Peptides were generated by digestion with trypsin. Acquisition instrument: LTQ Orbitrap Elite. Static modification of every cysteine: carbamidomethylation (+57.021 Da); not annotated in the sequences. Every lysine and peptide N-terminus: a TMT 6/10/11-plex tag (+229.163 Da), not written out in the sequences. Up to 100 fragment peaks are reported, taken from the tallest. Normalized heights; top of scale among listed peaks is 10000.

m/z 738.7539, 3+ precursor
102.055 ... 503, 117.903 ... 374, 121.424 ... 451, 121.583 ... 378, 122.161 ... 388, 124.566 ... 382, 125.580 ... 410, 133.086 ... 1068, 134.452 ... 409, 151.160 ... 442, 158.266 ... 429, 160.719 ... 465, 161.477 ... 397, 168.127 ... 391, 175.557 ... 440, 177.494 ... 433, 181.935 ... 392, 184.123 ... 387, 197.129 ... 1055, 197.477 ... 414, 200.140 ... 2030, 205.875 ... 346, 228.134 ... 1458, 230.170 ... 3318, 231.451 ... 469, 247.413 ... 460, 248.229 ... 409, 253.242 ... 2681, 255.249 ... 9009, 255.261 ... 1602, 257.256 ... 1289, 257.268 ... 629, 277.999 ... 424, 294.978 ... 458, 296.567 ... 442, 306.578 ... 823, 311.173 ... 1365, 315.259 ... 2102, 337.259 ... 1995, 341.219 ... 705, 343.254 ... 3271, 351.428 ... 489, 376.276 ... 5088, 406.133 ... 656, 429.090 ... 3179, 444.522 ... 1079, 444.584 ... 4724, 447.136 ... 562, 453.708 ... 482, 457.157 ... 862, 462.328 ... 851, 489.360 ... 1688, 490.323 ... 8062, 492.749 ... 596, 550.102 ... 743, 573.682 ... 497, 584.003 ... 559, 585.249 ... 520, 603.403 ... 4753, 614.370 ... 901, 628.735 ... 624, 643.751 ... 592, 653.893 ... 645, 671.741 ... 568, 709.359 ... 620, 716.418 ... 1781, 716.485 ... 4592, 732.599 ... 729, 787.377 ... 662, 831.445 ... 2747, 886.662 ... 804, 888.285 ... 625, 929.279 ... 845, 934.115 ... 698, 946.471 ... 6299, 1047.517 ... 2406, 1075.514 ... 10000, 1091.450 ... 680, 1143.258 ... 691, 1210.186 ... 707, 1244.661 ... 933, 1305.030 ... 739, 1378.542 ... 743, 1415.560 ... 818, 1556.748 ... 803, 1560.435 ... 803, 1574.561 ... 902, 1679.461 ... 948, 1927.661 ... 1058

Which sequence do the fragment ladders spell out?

The precursor ion (m/z 738.7539, charge 3+) has a neutral mass of 2213.240 Da.

y ladder, starting at 19.018 for water plus a proton, read from the C-terminus:
y1 376.276: +357.258 = K(+229.16)
y2 489.360: +113.084 = L/I
y3 603.403: +114.043 = N
y4 716.485: +113.082 = L/I
Final y -> MH+: 1497.76 = a gap, not read here

Reading the b ions from the N-terminus, with a proton (1.007) as the start:
b1 343.254: +342.247 = L/I with the terminal +229.16
b2 490.323: +147.069 = F
b4 716.418: +226.095 = a gap that may be E + P (this step gives no order)
b5 831.445: +115.027 = D
b6 946.471: +115.026 = D
b7 1075.514: +129.043 = E

Joining the ladders at b 1075.514 and y 716.485: 423.26 = a gap, not read here

Combined: LF[226.095]DDE[423.26]LNLK. These steps give only the mass of each gap. Mass does not tell L from I, so L stands for either.

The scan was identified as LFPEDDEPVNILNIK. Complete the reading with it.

226.095: PE, 226.095 by calculation
423.26: PVNI, 423.248 by calculation
Total: 2213.235 Da calculated, 2213.240 Da from the precursor.

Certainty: almost certain
Marked peaks: imm. E = 102.055 | internal-PV = 197.129 | internal-NI-CO = 200.140 | internal-NI = 228.134 | intact tag = 230.170 | internal-PVN = 311.173 | a1 = 315.259 | internal-NIL = 341.219 | b1 = 343.254 | y1 = 376.276 | internal-PEDD = 457.157 | a2 = 462.328 | y2 = 489.360 | b2 = 490.323 | y3 = 603.403 | b4 = 716.418 | y4 = 716.485 | b5 = 831.445 | b6 = 946.471 | a7 = 1047.517 | b7 = 1075.514